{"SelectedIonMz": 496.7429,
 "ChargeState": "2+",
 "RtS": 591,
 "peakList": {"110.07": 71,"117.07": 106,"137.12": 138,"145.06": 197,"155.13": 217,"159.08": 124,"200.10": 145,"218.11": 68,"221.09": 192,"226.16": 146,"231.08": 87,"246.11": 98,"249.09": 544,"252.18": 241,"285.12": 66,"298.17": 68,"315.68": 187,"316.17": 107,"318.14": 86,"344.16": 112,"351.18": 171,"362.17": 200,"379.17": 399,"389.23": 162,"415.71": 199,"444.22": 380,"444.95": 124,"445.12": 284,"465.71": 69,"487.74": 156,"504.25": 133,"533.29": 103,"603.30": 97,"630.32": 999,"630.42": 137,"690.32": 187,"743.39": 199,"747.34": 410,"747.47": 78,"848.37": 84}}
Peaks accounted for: a2 117.07, y1-H2O 137.12, b2 145.06, y1 155.13, a3 218.11, y2 226.16, b3 246.11, b4-H2O 285.12, y3 389.23, y8-H2O²⁺ 415.71, y9-H2O²⁺ 444.22, parent-H2O²⁺ 487.74, y4 504.25
Top hit: SGTGSVDYAK[Label:13C(6)15N(2)] (99%)
Explained intensity: 27%; Taxon: Escherichia coli; Measured neutral mass: 991.471 Da

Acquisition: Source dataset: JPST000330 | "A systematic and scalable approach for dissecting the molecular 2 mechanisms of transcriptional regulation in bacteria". The sample under study is from Escherichia coli. SILAC-labelled E. coli lysates were enriched for proteins binding immobilised promoter DNA versus scrambled DNA, digested and analysed by LC-MS/MS on an LTQ Orbitrap Elite. Proteins were cut into peptides with trypsin. Acquired on LTQ Orbitrap Elite with HCD.